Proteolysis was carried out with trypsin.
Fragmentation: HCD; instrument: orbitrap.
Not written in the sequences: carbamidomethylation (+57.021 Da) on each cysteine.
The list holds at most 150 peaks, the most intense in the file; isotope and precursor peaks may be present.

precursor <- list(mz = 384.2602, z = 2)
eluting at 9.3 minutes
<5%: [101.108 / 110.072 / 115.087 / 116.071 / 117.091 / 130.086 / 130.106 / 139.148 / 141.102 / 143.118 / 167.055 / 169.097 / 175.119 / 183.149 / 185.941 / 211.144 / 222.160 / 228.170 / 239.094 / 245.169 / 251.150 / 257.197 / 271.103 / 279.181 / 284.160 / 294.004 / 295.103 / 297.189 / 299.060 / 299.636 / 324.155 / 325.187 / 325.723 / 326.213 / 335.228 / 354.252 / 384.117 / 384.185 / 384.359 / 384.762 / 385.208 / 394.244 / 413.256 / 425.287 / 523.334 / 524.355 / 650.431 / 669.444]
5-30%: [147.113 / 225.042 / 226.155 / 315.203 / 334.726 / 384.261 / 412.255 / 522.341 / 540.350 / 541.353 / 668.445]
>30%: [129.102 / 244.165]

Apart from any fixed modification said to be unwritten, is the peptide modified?
No modification to report.

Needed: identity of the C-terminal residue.
Residue: lysine (K).

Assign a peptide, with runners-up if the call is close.
VKKPAPK (99%)

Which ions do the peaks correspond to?
101.108 (Imm-K) | 129.102 (y1-H2O) | 130.086 (y1-NH3) | 130.106 (y1-H2O 13C) | 141.102 (int. PA-CO) | 147.113 (y1) | 169.097 (int. PA) | 211.144 (b2-NH3) | 226.155 (y2-H2O) | 228.170 (b2) | 244.165 (y2) | 245.169 (y2 13C) | 257.197 (int. KK) | 297.189 (y3-H2O) | 315.203 (y3) | 326.213 (y6-NH3 2+) | 334.726 (y6 2+) | 335.228 (y6 2+ 13C) | 354.252 (int. KKP) | 384.261 (prec 2+) | 384.762 (prec 2+ 13C) | 394.244 (y4-H2O) | 412.255 (y4) | 413.256 (y4 13C) | 425.287 (int. KKPA) | 524.355 (b5) | 540.350 (y5) | 541.353 (y5 13C) | 668.445 (y6) | 669.444 (y6 13C)

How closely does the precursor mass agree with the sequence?
With a calculated m/z of 384.2605, the error comes to -0.9 ppm.